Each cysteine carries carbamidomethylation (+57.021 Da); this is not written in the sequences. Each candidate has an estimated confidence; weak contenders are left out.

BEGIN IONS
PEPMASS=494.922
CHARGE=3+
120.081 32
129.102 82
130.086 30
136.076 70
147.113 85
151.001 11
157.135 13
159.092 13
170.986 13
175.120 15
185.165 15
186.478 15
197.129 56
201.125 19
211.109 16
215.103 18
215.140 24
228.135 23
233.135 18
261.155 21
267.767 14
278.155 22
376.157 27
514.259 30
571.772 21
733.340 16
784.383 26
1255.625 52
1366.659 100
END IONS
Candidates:
1) VQIDDKETYLMK [very strong]
Modified residues: none
Intensity explained: 62%
Cleavages seen: 6 of 11
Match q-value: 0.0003
Protein: Trichohyalin (LOC113497246, A0A7E5VW14)
Measured neutral mass: 1481.744 Da
Residues the ladder does not order: V1-Q2, D5-K6, E7-L10
Marked peaks: {"y1": 147.113, "y2": 278.155, "y6": 784.383, "y8++": 514.259, "y9++": 571.772, "y10": 1255.625, "b2": 228.135, "y1-H2O": 129.102, "y1-NH3": 130.086, "y11-NH3": 1366.659, "b2-NH3": 211.109, "immonium Y": 136.076}

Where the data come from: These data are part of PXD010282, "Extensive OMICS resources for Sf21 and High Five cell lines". Species listed for the study: Spodoptera frugiperda and Trichoplusia ni. Cell pellets lysed by sonication in RapiGest, reduced/alkylated, TCA precipitated, LysC/trypsin digested, HLB desalted, offline high-pH RP fractionation into 10 pooled fractions; nanoLC-MS/MS DDA HCD on Orbitrap Fusion Lumos. Sample details: strain: High Five; material: cells; extract: tryptic peptides, high pH reversed-phase prefractionated; method: MaxQuant Andromeda peak list, HCD FTMS. The peptides come from proteins digested with trypsin. Multiply charged fragments may be listed at their singly charged m/z, since the data were charge-deconvoluted.